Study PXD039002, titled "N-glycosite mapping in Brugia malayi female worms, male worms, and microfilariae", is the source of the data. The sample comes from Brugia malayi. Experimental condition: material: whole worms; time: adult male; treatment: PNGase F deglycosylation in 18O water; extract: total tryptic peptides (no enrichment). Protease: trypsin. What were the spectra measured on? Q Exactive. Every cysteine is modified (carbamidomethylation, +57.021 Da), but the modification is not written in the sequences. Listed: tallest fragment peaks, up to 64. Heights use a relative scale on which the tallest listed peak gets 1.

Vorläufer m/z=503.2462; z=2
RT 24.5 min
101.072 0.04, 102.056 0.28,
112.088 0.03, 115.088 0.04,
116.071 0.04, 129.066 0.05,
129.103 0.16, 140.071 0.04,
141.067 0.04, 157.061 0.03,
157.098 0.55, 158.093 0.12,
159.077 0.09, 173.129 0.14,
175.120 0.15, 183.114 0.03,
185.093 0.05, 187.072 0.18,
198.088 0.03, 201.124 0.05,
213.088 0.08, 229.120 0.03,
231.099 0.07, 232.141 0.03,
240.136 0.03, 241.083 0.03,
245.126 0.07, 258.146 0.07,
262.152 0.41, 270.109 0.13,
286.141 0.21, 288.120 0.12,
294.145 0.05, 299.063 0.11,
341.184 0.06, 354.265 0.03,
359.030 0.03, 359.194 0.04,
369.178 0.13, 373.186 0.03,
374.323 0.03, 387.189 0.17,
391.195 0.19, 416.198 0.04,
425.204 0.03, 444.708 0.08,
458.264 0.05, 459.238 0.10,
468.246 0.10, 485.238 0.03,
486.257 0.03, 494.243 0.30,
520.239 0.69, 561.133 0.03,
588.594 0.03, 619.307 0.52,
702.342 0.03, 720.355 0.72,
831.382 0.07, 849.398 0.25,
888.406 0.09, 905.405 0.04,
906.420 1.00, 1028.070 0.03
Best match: VGETVEESR
Probability: 99%
Modifications: none
Precursor error: +0.4 ppm
Bond coverage: 8 of 8
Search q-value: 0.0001
Protein match: T-complex protein 1 subunit delta (Bma-cct-4, A0A1I9G4C8)
Neutral mass: 1004.478 Da
Fragment annotation: y1+ (175.120), y2+ (262.152), y3+ (391.195), y4+ (520.239), y5+ (619.307), y6+ (720.355), y7+ (849.398), y7++ (425.204), y8+ (906.420), b2+ (157.098), b3+ (286.141), b4+ (387.189), b5+ (486.257), b8+ (831.382), y1-NH3+ (158.093), y2-NH3+ (245.126), y3-H2O+ (373.186), y6-H2O+ (702.342), y7-H2O++ (416.198), y8-H2O+ (888.406), y8-H2O++ (444.708), b4-H2O+ (369.178), b5-H2O+ (468.246), a2+ (129.103), a3+ (258.146), a4+ (359.194), a5+ (458.264), parent-H2O++ (494.243), GE-CO internal (159.077), TV-CO internal (173.129), TV-H2O internal (183.114), GE internal (187.072), TV internal (201.124), ET-H2O internal (213.088), VE internal (229.120), ET internal (231.099), GET-H2O internal (270.109), GET internal (288.120), imm(E) (102.056), imm(R-NH3) (112.088)